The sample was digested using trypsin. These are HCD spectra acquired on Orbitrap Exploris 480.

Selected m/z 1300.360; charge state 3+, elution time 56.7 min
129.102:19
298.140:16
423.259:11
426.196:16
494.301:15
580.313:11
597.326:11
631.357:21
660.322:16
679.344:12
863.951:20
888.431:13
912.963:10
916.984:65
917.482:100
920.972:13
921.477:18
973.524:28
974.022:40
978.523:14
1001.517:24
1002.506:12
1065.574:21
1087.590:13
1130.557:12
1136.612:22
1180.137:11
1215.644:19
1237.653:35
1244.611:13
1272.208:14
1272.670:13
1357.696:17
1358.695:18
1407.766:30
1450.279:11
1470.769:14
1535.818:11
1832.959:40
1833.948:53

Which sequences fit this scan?
DSKTLDDLIENIIANAGGILPEAQGLTASYALHAYLK, 99%

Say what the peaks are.
y1-H2O: 129.10
int PEA: 298.14
y3: 423.26
int PEAQ: 426.20
y4: 494.30
y5: 631.36
b6: 660.32
b12²⁺: 679.34
b16²⁺: 863.95
b8: 888.43
y17²⁺: 916.98
y17²⁺ 13C: 917.48
b18²⁺: 920.97
b18²⁺ 13C: 921.48
y18²⁺: 973.52
y18²⁺ 13C: 974.02
b9: 1001.52
y9: 1065.57
b10: 1130.56
y10: 1136.61
y11: 1237.65
b11: 1244.61
b12: 1357.70
b12 13C: 1358.70
y13: 1407.77
b13: 1470.77
y14: 1535.82
y17: 1832.96
y17 13C: 1833.95

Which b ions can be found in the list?
b6, b8, b9, b10, b11, b12, b13, b16 and b18.

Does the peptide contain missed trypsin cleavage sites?
The missed-cleavage count is 1, with no cut after K3.

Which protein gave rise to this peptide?
Vitamin B12-dependent ribonucleotide reductase (Amuc_1970, B2UNR7), residues 610 to 646.

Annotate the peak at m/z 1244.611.
What appears at m/z 1244.611 is b11, namely the first 11 residues (DSKTLDDLIEN), charge 1+.